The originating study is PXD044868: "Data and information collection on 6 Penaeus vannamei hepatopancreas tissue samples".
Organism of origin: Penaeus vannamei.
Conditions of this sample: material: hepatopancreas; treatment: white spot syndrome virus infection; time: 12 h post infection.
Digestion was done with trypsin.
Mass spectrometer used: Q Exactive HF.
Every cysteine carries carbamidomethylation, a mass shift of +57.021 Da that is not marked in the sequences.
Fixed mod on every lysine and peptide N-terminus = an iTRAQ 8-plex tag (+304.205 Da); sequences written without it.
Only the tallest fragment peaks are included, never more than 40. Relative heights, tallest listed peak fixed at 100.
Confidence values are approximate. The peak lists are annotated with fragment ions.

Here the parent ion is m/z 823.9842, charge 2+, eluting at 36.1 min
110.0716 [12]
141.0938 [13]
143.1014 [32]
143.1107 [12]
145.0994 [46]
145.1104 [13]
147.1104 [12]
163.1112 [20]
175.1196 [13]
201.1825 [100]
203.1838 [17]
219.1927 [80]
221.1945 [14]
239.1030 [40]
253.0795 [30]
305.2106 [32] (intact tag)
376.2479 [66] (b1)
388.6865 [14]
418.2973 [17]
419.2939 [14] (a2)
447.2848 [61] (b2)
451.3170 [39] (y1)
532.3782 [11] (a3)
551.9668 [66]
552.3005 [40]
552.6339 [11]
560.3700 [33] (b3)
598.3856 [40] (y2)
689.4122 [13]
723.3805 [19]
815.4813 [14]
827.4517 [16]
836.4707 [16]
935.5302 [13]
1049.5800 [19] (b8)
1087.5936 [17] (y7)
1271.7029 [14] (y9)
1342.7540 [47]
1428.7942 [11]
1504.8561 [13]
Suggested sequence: AAITTATDFK (secure)
PTMs: only the fixed ones | Molecular formula: C60[13C]14H123N17[15N]2O22 | Monoisotopic mass: 1645.9500 Da | Precursor error: +2.3 ppm | Intensity explained: 31% | Backbone bonds with an ion: 5 of 9 | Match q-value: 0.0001